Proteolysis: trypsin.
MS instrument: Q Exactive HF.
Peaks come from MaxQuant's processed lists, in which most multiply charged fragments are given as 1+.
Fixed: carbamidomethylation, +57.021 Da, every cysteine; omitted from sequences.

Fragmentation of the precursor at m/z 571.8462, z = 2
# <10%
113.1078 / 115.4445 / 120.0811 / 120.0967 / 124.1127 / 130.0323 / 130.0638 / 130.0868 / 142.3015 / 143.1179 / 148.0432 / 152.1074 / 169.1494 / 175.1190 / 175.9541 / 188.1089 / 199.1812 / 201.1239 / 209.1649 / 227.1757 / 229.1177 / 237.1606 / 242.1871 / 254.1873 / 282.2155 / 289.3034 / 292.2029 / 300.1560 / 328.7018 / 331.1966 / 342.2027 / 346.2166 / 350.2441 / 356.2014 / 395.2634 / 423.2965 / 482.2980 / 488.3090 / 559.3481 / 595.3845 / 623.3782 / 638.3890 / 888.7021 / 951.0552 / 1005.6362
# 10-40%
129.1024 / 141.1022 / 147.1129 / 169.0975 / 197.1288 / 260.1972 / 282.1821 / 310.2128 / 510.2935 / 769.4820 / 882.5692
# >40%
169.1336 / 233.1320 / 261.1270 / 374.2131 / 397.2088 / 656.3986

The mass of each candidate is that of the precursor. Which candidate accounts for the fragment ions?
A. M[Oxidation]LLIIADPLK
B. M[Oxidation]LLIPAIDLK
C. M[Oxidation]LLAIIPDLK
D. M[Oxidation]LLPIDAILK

Choice B (M[Oxidation]LLIPAIDLK). Matched b and y ions by option: 8 for A, 10 for B, 6 for C and 7 for D.

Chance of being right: 0.99
Annotated peaks: 129.10 -> y1-18, 130.09 -> y1-17, 141.10 -> internal PA-28, 147.11 -> y1, 169.10 -> internal PA, 197.13 -> b2-64, 199.18 -> internal LL-28, 201.12 -> internal ID-28, 227.18 -> internal LL, 229.12 -> internal ID, 233.13 -> a2, 242.19 -> y2-18, 260.20 -> y2, 261.13 -> b2, 282.18 -> internal IPA, 300.16 -> internal AID, 310.21 -> b3-64, 328.70 -> y6^2+, 342.20 -> internal IDL, 346.22 -> a3, 356.20 -> b3-18, 374.21 -> b3, 395.26 -> internal LIPA, 397.21 -> internal PAID, 423.30 -> b4-64, 488.31 -> y4, 510.29 -> internal PAIDL, 559.35 -> y5, 638.39 -> y6-18, 656.40 -> y6, 769.48 -> y7, 882.57 -> y8